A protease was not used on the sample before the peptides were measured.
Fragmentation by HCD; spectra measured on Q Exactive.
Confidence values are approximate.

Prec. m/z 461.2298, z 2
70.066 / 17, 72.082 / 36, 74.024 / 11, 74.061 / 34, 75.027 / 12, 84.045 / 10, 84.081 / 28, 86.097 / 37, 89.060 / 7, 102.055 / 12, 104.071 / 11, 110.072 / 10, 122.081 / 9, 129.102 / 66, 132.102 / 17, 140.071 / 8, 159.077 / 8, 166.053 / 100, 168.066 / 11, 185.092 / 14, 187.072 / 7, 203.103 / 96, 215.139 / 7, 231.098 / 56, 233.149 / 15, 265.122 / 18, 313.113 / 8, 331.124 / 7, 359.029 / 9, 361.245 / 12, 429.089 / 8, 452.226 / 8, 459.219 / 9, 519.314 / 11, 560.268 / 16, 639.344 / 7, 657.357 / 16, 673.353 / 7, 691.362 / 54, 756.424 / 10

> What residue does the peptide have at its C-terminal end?
Leucine or isoleucine (L/I).

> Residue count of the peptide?
Residues: 9.

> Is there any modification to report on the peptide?
Negative.

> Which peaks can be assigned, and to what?
132.102 is y1 +L; 233.149 is y2 +T; 361.245 is y3 +K; 519.314 is y5 +SA; 691.362 is y7 +GD; 231.098 is b2 +TE; 215.139 is y2-H2O; 673.353 is y7-H2O; 74.061 is a1; 203.103 is a2; 452.226 is parent-H2O++; 159.077 is int(SA); 187.072 is int(EG); 331.124 is int(GDSA); 84.045 is imm. E-H2O; 84.081 is imm. K-NH3; 86.097 is imm. L/I; 102.055 is imm. E

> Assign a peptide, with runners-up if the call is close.
  TEGDSAKTL | confident, 99%

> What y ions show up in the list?
y1, y2, y3, y5 and y7.

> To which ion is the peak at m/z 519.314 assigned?
The ion y5 accounts for m/z 519.314: the last 5 residues (SAKTL), charge 1+.

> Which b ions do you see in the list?
b2.

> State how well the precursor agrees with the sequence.
A theoretical m/z of 461.2298 puts the error at 0.0 ppm.